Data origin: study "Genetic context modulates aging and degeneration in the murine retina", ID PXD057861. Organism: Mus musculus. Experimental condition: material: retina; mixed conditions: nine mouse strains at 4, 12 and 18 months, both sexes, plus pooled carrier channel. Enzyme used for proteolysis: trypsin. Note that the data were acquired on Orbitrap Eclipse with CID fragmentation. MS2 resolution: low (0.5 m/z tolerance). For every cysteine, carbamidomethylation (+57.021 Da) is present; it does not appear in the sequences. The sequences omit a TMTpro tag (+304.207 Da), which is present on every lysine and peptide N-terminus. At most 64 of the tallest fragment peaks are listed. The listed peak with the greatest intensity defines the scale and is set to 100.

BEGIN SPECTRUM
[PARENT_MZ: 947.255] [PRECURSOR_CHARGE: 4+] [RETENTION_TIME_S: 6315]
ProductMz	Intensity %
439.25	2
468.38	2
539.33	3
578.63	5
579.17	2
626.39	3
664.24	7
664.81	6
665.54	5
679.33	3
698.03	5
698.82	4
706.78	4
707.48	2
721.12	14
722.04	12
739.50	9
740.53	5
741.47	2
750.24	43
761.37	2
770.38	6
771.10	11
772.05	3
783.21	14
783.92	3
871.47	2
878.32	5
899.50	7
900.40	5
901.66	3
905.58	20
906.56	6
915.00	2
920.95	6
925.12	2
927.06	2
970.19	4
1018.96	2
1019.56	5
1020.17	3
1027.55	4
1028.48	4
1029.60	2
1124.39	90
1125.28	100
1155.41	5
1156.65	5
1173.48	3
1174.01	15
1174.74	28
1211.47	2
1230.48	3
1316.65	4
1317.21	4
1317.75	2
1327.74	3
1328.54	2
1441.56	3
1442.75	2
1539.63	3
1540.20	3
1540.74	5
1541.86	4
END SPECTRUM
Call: YASICQQN(deam)GIVPIVEPEILPDGDHDLKR, probability 70%; or YASICQ(deam)QNGIVPIVEPEILPDGDHDLKR, probability 10%; or YASICQQ(deam)NGIVPIVEPEILPDGDHDLKR, probability 5%
The peaks do not settle the modification site.
Precursor neutral mass: 3784.991 Da
Fragment ions for the leading candidate: 539.33 is b2, 626.39 is b3, 721.12 is b10^2+, 739.50 is b4, 740.53 is b4 M+1, 750.24 is y17^3+, 783.21 is y18^3+ or y11-18^2+, 899.50 is b5, 1018.96 is y15^2+, 1027.55 is b6, 1124.39 is y17^2+, 1174.01 is y18^2+, 1230.48 is y19^2+, 1327.74 is b9, 1328.54 is b9 M+1